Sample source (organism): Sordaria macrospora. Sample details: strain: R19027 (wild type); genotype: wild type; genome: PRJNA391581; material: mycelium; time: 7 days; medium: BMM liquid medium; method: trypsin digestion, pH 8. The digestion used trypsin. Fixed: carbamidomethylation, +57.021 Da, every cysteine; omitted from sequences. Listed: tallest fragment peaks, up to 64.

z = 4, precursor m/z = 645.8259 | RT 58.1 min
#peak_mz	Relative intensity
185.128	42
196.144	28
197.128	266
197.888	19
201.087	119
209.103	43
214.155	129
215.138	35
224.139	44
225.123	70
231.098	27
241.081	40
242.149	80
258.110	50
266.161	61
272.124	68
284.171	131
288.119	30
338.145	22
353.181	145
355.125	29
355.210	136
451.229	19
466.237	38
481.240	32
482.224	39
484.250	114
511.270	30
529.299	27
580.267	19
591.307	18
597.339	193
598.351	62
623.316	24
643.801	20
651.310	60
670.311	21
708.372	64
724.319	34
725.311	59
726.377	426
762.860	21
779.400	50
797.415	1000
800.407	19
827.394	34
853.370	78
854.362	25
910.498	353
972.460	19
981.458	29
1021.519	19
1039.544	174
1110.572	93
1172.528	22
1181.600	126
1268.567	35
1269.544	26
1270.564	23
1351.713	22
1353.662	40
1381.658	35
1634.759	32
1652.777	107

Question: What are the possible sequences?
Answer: QLQENEEKTEGIAAEIAELEAHK (very high)

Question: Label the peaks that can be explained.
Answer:
185.13 internal-IA
201.09 internal-AE
209.10 internal-AH
214.16 a2
224.14 b2-H2O
225.12 b2-NH3
231.10 internal-TE
242.15 b2
258.11 internal-QE
266.16 y2-H2O
272.12 internal-AAE
284.17 y2
288.12 internal-TEG
338.15 internal-EAH
353.18 b3-NH3
355.21 y3
451.23 internal-LEAH
466.24 y4-H2O
481.24 b4-H2O
482.22 b4-NH3
484.25 y4
511.27 y9-H2O²⁺
591.31 y11²⁺
597.34 y5
643.80 b11²⁺
708.37 y6-H2O
724.32 b6-H2O
725.31 b6-NH3
726.38 y6
762.86 b14-NH3²⁺
779.40 y7-H2O
797.42 y7
827.39 b15-NH3²⁺
853.37 b7-H2O
854.36 b7-NH3
910.50 y8
981.46 b8-H2O
1021.52 y9-H2O
1039.54 y9
1110.57 y10
1181.60 y11
1268.57 b11-H2O
1269.54 b11-NH3
1351.71 y13
1381.66 b12-H2O
1652.78 b15-H2O

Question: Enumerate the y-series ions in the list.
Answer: y2, y3, y4, y5, y6, y7, y8, y9, y10, y11 and y13.